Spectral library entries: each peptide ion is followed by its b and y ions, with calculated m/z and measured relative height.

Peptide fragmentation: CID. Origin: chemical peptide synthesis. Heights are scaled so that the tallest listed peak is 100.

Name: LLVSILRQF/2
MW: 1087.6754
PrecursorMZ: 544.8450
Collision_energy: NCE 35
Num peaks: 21
166.0863 2 y(1)
227.1754 35 b(2)
282.1686 4 y(4)++
294.1448 19 y(2)
326.2438 19 b(3)
382.2267 6 y(6)++
398.2762 9 b(7)++
413.2758 28 b(4)
431.7609 46 y(7)++
450.2459 43 y(3)
462.3055 39 b(8)++
488.3029 56 y(8)++
526.3599 94 b(5)
563.3300 100 y(4)
639.4440 24 b(6)
676.4141 15 y(5)
763.4461 70 y(6)
795.5451 44 b(7)
862.5145 78 y(7)
923.6036 22 b(8)
975.5986 7 y(8)

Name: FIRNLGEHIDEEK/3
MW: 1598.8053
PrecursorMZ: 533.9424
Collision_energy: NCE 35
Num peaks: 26
261.1598 1 b(2)
276.1554 25 y(2)
322.6976 2 b(5)++
385.6876 23 y(6)++
405.1980 9 y(3)
415.7296 2 b(7)++
417.2609 3 b(3)
450.2089 2 y(7)++
478.7196 6 y(8)++
484.2591 35 b(8)++
520.2249 17 y(4)
540.8011 14 b(9)++
592.2831 2 y(10)++
598.3146 41 b(10)++
633.3090 23 y(5)
644.3879 6 b(5)
662.8359 100 b(11)++
670.3337 9 y(11)++
701.4093 7 b(6)
726.8757 4 y(12)++
727.3572 64 b(12)++
770.3679 9 y(6)
830.4519 25 b(7)
899.4105 2 y(7)
967.5108 6 b(8)
1080.5948 1 b(9)

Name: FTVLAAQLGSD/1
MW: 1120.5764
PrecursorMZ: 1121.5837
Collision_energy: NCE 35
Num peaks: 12
519.2409 11 y(5)
532.3130 4 b(5)
590.2780 12 y(6)
603.3501 16 b(6)
661.3151 11 y(7)
731.4086 37 b(7)
774.3992 13 y(8)
844.4927 100 b(8)
873.4677 10 y(9)
901.5142 51 b(9)
974.5153 10 y(10)
988.5462 68 b(10)

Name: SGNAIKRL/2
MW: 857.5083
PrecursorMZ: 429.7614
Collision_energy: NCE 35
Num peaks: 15
132.1019 3 y(1)
145.0608 10 b(2)
259.1037 26 b(3)
288.2030 39 y(2)
300.7132 23 y(5)++
330.1408 55 b(4)
357.7347 74 y(6)++
364.2141 65 b(7)++
386.2454 45 y(7)++
416.2980 94 y(3)
443.2249 10 b(5)
529.3820 100 y(4)
600.4191 55 y(5)
714.4621 10 y(6)
727.4210 3 b(7)

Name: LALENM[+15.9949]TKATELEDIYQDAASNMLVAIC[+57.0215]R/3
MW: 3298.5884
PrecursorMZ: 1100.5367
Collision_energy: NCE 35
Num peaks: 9
519.2708 43 y(4)
618.3392 14 y(5)
1063.5387 29 y(9)
1256.1145 29 y(22)++
1285.0935 14 b(23)++
1341.6355 29 b(24)++
1391.1697 100 b(25)++
1426.6882 43 b(26)++
1483.2303 43 b(27)++

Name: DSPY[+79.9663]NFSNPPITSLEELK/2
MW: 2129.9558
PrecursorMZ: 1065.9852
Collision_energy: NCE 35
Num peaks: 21
518.2820 1 y(4)
543.1487 1 b(4)
631.3661 1 y(5)
657.1916 2 b(5)
718.3981 4 y(6)
804.2600 9 b(6)
819.4458 10 y(7)
891.2921 4 b(7)
932.5299 2 y(8)
964.9557 27 y(16)++
1005.3350 41 b(8)
1008.4717 5 y(17)++
1029.5826 6 y(9)
1102.3877 2 b(9)
1126.6354 100 y(10)
1240.6783 10 y(11)
1312.5245 5 b(11)
1327.7103 9 y(12)
1413.5723 2 b(12)
1474.7788 3 y(13)
1588.8217 3 y(14)

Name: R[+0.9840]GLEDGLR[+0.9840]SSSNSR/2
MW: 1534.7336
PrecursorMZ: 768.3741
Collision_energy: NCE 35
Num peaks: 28
262.1510 7 y(2)
328.1979 3 b(3)
376.1939 11 y(3)
397.6912 1 y(7)++
457.2405 5 b(4)
463.2259 21 y(4)
537.2647 2 b(10)++
550.2579 25 y(5)
572.2675 9 b(5)
604.7787 5 y(11)++
629.2889 2 b(6)
637.2900 100 y(6)
637.8022 19 b(12)++
661.3207 7 y(12)++
681.3182 10 b(13)++
689.8315 16 y(13)++
742.3730 22 b(7)
794.3751 43 y(7)
899.4581 9 b(8)
907.4592 6 y(8)
964.4807 46 y(9)
986.4902 2 b(9)
1073.5222 2 b(10)
1079.5076 29 y(10)
1160.5542 1 b(11)
1208.5502 6 y(11)
1274.5972 4 b(12)
1361.6292 2 b(13)

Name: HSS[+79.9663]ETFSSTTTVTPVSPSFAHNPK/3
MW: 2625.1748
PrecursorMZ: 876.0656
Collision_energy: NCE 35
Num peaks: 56
261.0732 1 b(4)++
358.2085 5 y(3)
385.1313 2 b(6)++
400.7061 2 y(7)++
428.6473 2 b(7)++
449.2325 5 y(8)++
472.1633 5 b(8)++
492.7485 11 y(9)++
495.2674 3 y(4)
521.1392 5 b(4)
522.6871 2 b(9)++
542.2827 4 y(10)++
566.3045 7 y(5)
573.2110 2 b(10)++
590.8091 48 y(11)++
622.1868 4 b(5)
623.7348 3 b(11)++
641.3329 30 y(12)++
673.2690 4 b(12)++
690.8671 4 y(13)++
713.3729 8 y(6)
723.7928 28 b(13)++
741.3910 11 y(14)++
769.2552 10 b(6)
772.3192 13 b(14)++
791.9149 9 y(15)++
821.8535 16 b(15)++
842.4387 9 y(16)++
856.2873 10 b(7)
865.3694 2 b(16)++
885.9547 4 y(17)++
897.4577 29 y(8)
929.4707 7 y(18)++
943.3193 2 b(8)
957.4119 3 b(18)++
984.4897 27 y(9)
1003.0049 7 y(19)++
1030.9460 2 b(19)++
1044.3669 3 b(9)
1053.5287 6 y(20)++
1066.4646 1 b(20)++
1083.5582 8 y(10)
1118.0500 10 y(21)++
1134.9941 7 b(21)++
1145.4147 3 b(10)
1180.6110 100 y(11)
1192.0155 8 b(22)++
1201.5492 7 y(22)++
1245.0652 2 y(23)++
1246.4624 5 b(11)
1281.6586 33 y(12)
1345.5308 5 b(12)
1380.7271 4 y(13)
1446.5785 6 b(13)
1481.7747 2 y(14)
1642.6996 1 b(15)

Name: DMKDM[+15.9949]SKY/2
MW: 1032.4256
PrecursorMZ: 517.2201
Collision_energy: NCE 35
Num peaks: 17
182.0812 8 y(1)
247.0747 5 b(2)
310.1761 3 y(2)
319.1196 1 b(5)++
362.6357 3 b(6)++
375.1697 1 b(3)
394.1864 23 y(6)++
397.2082 3 y(3)
426.6831 24 b(7)++
459.7066 100 y(7)++
490.1966 11 b(4)
544.2436 10 y(4)
637.2320 5 b(5)
659.2705 15 y(5)
724.2640 12 b(6)
787.3655 16 y(6)
852.3590 11 b(7)

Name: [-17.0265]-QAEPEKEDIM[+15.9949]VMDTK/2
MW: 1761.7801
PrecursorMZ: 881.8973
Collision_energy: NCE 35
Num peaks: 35
248.1605 7 y(2)
312.1190 1 b(3)
363.1874 12 y(3)
398.1796 1 b(7)++
409.1718 2 b(4)
484.7250 5 y(8)++
494.2279 18 y(4)
512.2351 1 b(9)++
538.2144 4 b(5)
585.7528 3 b(10)++
593.2963 14 y(5)
613.2938 15 y(10)++
635.2870 1 b(11)++
666.3093 2 b(6)
677.8151 6 y(11)++
700.8073 1 b(12)++
726.3414 100 y(12)++
740.3317 16 y(6)
790.8627 8 y(13)++
795.3519 19 b(7)
808.8445 5 b(14)++
826.3813 1 y(14)++
853.4158 29 y(7)
910.3788 35 b(8)
968.4427 22 y(8)
1023.4630 8 b(9)
1097.4854 30 y(9)
1170.4983 5 b(10)
1225.5803 13 y(10)
1269.5668 9 b(11)
1354.6229 2 y(11)
1400.6072 6 b(12)
1451.6757 22 y(12)
1515.6342 47 b(13)
1616.6819 3 b(14)

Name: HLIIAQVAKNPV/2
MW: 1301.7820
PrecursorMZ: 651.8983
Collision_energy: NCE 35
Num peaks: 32
215.1390 44 y(2)
251.1503 21 b(2)
314.1949 4 y(6)++
329.1819 18 y(3)
338.7107 2 b(6)++
364.2343 11 b(3)
378.2242 2 y(7)++
388.2449 3 b(7)++
413.7427 3 y(8)++
423.7634 4 b(8)++
457.2769 15 y(4)
470.2847 6 y(9)++
477.3184 14 b(4)
487.8109 9 b(9)++
526.8268 7 y(10)++
528.3140 23 y(5)
544.8324 54 b(10)++
548.3555 17 b(5)
583.3688 13 y(11)++
593.3588 100 b(11)++
627.3824 16 y(6)
676.4141 14 b(6)
755.4410 17 y(7)
775.4825 35 b(7)
826.4781 21 y(8)
846.5196 54 b(8)
939.5622 23 y(9)
974.6146 54 b(9)
1052.6462 29 y(10)
1088.6575 84 b(10)
1165.7303 3 y(11)
1185.7102 2 b(11)

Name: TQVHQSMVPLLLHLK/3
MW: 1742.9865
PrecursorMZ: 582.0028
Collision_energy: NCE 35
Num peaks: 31
199.1315 1 y(3)++
230.1135 3 b(2)
260.1969 3 y(2)
312.2156 1 y(5)++
341.1694 1 b(6)++
368.7576 7 y(6)++
397.2558 11 y(3)
406.6896 10 b(7)++
417.2840 100 y(7)++
456.2238 14 b(8)++
466.2408 3 b(4)
466.8182 10 y(8)++
504.7502 6 b(9)++
510.3398 10 y(4)
532.3384 3 y(9)++
561.2922 17 b(10)++
575.8545 40 y(10)++
594.2994 1 b(5)
617.8343 7 b(11)++
623.4239 19 y(5)
674.3763 7 b(12)++
681.3315 3 b(6)
708.4132 10 y(12)++
736.5080 14 y(6)
742.9058 7 b(13)++
757.9474 17 y(13)++
799.4478 7 b(14)++
812.3719 23 b(7)
833.5607 80 y(7)
911.4404 47 b(8)
932.6292 3 y(8)